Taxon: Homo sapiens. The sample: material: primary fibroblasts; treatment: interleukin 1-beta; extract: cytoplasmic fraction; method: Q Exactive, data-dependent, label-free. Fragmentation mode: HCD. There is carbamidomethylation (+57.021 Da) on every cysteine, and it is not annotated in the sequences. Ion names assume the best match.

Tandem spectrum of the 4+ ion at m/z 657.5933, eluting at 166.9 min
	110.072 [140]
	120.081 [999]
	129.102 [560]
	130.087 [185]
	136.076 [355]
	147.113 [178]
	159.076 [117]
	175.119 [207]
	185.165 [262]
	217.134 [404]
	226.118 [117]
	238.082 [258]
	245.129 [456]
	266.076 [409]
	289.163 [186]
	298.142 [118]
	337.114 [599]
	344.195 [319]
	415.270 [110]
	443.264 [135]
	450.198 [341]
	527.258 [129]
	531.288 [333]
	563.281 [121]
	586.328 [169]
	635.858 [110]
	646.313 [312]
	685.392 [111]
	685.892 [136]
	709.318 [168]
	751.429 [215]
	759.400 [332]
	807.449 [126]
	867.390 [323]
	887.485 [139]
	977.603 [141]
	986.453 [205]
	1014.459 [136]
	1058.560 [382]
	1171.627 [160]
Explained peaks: y1 +R at 175.119, y2 +N at 289.163, y4 +LE at 531.288, y5 +D at 646.313, y6 +I at 759.400, y7 +K at 887.485, y9 +GN at 1058.560, y10 +L at 1171.627, y10++ at 586.328, y11++ +V at 635.858, y12++ +V at 685.392, y14++ +PF at 807.449, b2 +AS at 159.076, b5 +PRD at 527.258, b8 +PEN at 867.390, b9 +F at 1014.459, internal FP-CO at 217.134, internal FP at 245.129, internal PFV at 344.195, internal PFVV at 443.264, imm. F at 120.081, y12++ isotope at 685.892
Possible identities:
#1 ASPRDPENFPFVVLGNKIDLENR | 99%
Modifications: none; Elemental formula: C117H183N33O36; Theoretical neutral mass: 2626.3503 Da; Cleavages seen: 14 of 22; Protein match: Ras-related protein Rab-7a (RAB7A, P51149); Neutral mass: 2626.344 Da; Residues whose order the peaks leave open: A1-S2, P3-D5, P6-N8, P10-F11, G15-N16, L20-E21